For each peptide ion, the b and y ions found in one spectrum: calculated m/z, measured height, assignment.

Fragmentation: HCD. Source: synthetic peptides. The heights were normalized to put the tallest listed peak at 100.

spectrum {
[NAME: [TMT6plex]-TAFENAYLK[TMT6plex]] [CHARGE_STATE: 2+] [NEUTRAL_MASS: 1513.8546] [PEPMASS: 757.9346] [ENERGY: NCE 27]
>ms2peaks
  331.218:57 (b1)
  376.276:100 (y1)
  402.255:70 (b2)
  489.360:53 (y2)
  549.323:33 (b3)
  652.423:56 (y3)
  678.366:61 (b4)
  723.460:28 (y4)
  792.409:38 (b5)
  837.503:62 (y5)
  863.446:42 (b6)
  966.546:44 (y6)
  1026.509:51 (b7)
  1113.614:37 (y7)
  1139.593:48 (b8)
  1184.651:41 (y8)
}

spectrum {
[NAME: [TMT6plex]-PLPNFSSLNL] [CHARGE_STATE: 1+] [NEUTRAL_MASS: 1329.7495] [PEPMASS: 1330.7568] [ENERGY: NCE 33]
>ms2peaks
  327.223:4 (b1)
  440.307:100 (b2)
  537.360:2 (b3)
  651.403:22 (b4)
  680.361:1 (y6)
  798.471:20 (b5)
  885.503:19 (b6)
  891.457:13 (y8)
  972.535:22 (b7)
  1085.619:15 (b8)
  1199.662:16 (b9)
}

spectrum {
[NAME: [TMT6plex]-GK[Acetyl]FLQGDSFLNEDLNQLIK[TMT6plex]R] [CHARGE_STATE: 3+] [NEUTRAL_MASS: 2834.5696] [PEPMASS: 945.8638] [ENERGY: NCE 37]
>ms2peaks
  175.119:68 (y1)
  266.692:5 (y2(2+))
  287.192:21 (b1)
  302.686:4 (b3(2+))
  323.234:5 (y3(2+))
  359.228:14 (b4(2+))
  379.776:5 (y4(2+))
  423.258:12 (b5(2+))
  443.805:7 (y5(2+))
  451.768:7 (b6(2+))
  457.297:72 (b2)
  500.827:8 (y6(2+))
  509.282:4 (b7(2+))
  532.377:16 (y2)
  552.798:10 (b8(2+))
  557.369:100 (y7(2+))
  604.366:71 (b3)
  614.882:18 (y8(2+))
  645.461:11 (y3)
  679.404:4 (y9(2+))
  682.874:1 (b10(2+))
  717.450:51 (b4)
  736.425:8 (y10(2+))
  758.545:10 (y4)
  792.967:7 (y11(2+))
  804.417:2 (b12(2+))
  845.508:37 (b5)
  866.501:3 (y12(2+))
  886.604:5 (y5)
  902.530:11 (b6)
  910.017:20 (y13(2+))
  967.531:2 (y14(2+))
  996.042:7 (y15(2+))
  1000.646:12 (y6)
  1017.557:34 (b7)
  1060.071:4 (y16(2+))
  1104.589:15 (b8)
  1113.731:11 (y7)
  1116.613:3 (y17(2+))
  1190.147:2 (y18(2+))
  1228.757:8 (y8)
  1251.657:11 (b9)
  1331.236:7 (b19(2+))
  1357.800:4 (y9)
  1364.741:6 (b10)
  1471.843:6 (y10)
  1584.927:2 (y11)
  1722.854:1 (b13)
}

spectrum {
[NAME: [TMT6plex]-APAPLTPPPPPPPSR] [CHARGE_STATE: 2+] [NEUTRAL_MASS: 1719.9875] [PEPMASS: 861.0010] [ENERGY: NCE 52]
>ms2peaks
  175.119:19 (y1)
  262.151:2 (y2)
  301.207:100 (b1)
  359.204:10 (y3)
  374.211:2 (y7(2+))
  398.260:29 (b2)
  456.257:28 (y4)
  469.297:72 (b3)
  553.309:35 (y5)
  566.350:3 (b4)
  650.362:26 (y6)
  679.434:10 (b5)
  747.415:17 (y7)
  780.482:7 (b6)
  844.468:8 (y8)
  941.520:5 (y9)
}

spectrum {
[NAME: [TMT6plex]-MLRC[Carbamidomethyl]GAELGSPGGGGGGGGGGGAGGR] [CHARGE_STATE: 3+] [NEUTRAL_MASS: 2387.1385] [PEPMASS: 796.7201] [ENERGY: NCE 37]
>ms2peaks
  175.119:28 (y1)
  232.140:3 (y2)
  289.162:7 (y3)
  315.702:8 (b3(2+))
  360.199:5 (y4)
  361.211:11 (b1)
  395.717:4 (b4(2+))
  417.220:9 (y5)
  424.228:6 (b5(2+))
  459.746:4 (b6(2+))
  474.242:7 (y6)
  474.295:7 (b2)
  494.221:4 (y15(2+))
  524.267:69 (b7(2+))
  531.263:15 (y7)
  542.748:79 (y16(2+))
  580.810:20 (b8(2+))
  586.264:8 (y17(2+))
  588.285:18 (y8)
  609.320:50 (b9(2+))
  645.306:21 (y9)
  652.836:53 (b10(2+))
  701.363:7 (b11(2+))
  702.328:24 (y10)
  729.873:14 (b12(2+))
  758.384:17 (b13(2+))
  759.349:31 (y11)
  786.895:8 (b14(2+))
  815.406:10 (b15(2+))
  816.371:33 (y12)
  843.916:6 (b16(2+))
  872.427:5 (b17(2+))
  873.392:34 (y13)
  900.938:7 (b18(2+))
  918.485:7 (b6)
  930.414:49 (y14)
  957.933:7 (y24(2+))
  986.470:8 (b21(2+))
  987.435:100 (y15)
  1014.475:8 (y25(2+))
  1014.981:15 (b22(2+))
  1047.528:30 (b7)
  1084.488:79 (y16)
  1107.521:11 (b25(2+))
  1160.612:8 (b8)
  1171.520:11 (y17)
  1217.633:19 (b9)
  1228.541:24 (y18)
  1304.665:24 (b10)
  1341.625:8 (y19)
  1598.727:3 (y22)
}

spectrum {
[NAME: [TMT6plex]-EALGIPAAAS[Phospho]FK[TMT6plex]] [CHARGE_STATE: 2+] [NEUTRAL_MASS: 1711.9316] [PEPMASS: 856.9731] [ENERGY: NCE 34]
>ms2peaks
  359.213:34 (b1)
  376.276:44 (y1)
  430.250:34 (b2)
  523.344:20 (y2)
  543.334:30 (b3)
  600.355:100 (b4)
  713.440:82 (b5)
  881.529:6 (b7)
  952.567:3 (b8)
  1113.591:9 (y8)
}

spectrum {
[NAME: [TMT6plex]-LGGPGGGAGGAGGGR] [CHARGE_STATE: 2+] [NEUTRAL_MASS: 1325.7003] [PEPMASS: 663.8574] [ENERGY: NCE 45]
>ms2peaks
  175.119:100 (y1)
  232.140:9 (y2)
  289.162:13 (y3)
  343.254:76 (b1)
  346.183:22 (y4)
  400.276:88 (b2)
  417.220:16 (y5)
  457.297:73 (b3)
  474.242:16 (y6)
  531.263:24 (y7)
  602.300:15 (y8)
  611.371:19 (b5)
  659.322:22 (y9)
  668.393:22 (b6)
  716.343:22 (y10)
  725.414:90 (b7)
  773.365:30 (y11)
  796.451:19 (b8)
  870.418:29 (y12)
  910.494:35 (b10)
  927.439:20 (y13)
  981.531:5 (b11)
  984.461:71 (y14)
}